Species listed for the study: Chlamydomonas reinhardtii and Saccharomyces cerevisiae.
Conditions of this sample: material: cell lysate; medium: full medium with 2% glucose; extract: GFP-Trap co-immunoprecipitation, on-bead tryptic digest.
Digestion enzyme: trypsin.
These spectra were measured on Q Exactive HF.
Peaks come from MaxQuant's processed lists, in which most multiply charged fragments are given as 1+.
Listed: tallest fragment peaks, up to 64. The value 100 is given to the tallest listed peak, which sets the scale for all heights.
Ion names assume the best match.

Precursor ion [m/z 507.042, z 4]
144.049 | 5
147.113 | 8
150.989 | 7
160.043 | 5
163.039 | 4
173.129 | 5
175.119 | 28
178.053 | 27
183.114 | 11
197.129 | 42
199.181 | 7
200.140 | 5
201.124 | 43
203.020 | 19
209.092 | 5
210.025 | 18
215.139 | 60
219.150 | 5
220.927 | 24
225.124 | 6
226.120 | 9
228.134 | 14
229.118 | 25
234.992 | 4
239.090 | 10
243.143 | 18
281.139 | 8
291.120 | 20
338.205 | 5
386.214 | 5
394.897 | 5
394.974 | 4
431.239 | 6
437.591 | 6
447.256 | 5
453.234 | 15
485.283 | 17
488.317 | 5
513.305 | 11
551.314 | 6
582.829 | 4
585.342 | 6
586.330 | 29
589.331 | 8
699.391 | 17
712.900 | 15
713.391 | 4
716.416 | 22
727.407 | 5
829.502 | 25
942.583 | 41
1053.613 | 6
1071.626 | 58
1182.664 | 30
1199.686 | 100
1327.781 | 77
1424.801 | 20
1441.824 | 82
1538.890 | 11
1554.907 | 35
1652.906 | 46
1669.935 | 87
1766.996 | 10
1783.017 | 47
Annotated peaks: 175.119 y1 +R, 716.416 y6, 829.502 y7 +I, 942.583 y8 +L, 1071.626 y9 +E, 1199.686 y10 +Q, 1327.781 y11 +K, 1441.824 y12 +N, 1554.907 y13 +L, 1669.935 y14 +D, 1783.017 y15 +L, 585.342 y5-17, 699.391 y6-17, 1053.613 y9-18, 1182.664 y10-17, 1424.801 y12-17, 712.900 y12-17(2+), 1652.906 y14-17, 225.124 b2-18, 338.205 b3-18, 453.234 b4-18, 215.139 a2, 173.129 SI-28 internal, 183.114 SI-18 internal, 200.140 LN-28 internal, 201.124 SI internal, 228.134 LN internal, 229.118 LD internal
Rank 1: EILDLNKQELINASIRR
Confidence in the match: high
Modifications: none | Elemental formula: C87H153N27O28 | Bond coverage: 11 of 16 | Protein match: Acetyl-CoA carboxylase (ACC1, Q00955) | Location: 1244-1260 | Organism: Saccharomyces cerevisiae | Measured neutral mass: 2024.139 Da | Order taken from the database: E1-I2, N12-R16